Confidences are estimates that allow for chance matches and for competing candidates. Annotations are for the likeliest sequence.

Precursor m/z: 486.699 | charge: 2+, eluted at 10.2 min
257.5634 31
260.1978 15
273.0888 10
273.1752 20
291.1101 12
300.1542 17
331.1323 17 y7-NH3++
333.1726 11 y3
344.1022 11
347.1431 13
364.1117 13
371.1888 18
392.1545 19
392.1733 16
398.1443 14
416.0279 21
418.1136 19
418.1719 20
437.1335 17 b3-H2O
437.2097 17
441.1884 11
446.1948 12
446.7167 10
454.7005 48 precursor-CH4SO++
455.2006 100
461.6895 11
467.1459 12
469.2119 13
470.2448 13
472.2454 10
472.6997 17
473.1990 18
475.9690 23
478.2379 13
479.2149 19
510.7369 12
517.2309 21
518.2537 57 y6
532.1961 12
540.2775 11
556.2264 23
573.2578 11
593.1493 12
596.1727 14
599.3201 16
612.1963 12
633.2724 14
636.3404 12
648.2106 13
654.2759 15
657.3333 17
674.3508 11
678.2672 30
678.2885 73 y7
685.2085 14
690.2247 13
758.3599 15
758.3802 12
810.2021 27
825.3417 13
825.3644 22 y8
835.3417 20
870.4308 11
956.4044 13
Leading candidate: M[Oxidation]FC[Carbamidomethyl]GGAGEK
Confidence: secure, 99%
Close rivals: none close
Intensity explained: 20%
Bonds covered: 4 of 8
Protein: Phosphate-binding protein (CCNA_01583, A0A0H3C9T4)

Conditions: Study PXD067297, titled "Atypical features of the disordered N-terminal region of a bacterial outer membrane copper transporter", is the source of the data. The sample material stems from Caulobacter vibrioides NA1000. Sample conditions: strain: NA1000; medium: PYE. Protein cleavage by trypsin. The instrument in this experiment was timsTOF Pro.